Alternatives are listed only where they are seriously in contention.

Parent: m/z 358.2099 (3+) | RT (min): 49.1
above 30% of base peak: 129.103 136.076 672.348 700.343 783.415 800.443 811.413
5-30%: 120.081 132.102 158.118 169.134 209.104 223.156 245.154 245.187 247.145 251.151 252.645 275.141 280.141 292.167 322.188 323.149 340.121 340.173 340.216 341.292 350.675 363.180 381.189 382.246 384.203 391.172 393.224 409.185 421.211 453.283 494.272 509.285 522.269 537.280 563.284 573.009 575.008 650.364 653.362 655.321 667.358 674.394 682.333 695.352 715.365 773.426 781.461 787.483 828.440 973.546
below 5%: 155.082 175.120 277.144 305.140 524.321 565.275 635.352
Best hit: KYKEAAHLL
P(correct): 0.99
Mods: none
Theoretical neutral mass: 1071.6077 Da
Backbone bonds with an ion: 7 of 8
Precursor neutral mass: 1071.608 Da
What each peak is: b7-NH3 811.413, imm(Y) 136.076, a7 800.443, y1 132.102, b7 828.440, AAH internal 280.141, b2 292.167, EAAH internal 409.185, b2-NH3 275.141, y2 245.187, y6 653.362, AAHL internal 393.224, y3 382.246, y4 453.283, y7 781.461, AHL internal 322.188, YKE internal 421.211, y5 524.321, y6-H2O 635.352

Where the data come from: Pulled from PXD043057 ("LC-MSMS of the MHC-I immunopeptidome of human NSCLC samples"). The sample was taken from Homo sapiens. A protease was not used on the sample before the peptides were measured. What were the spectra measured on? orbitrap.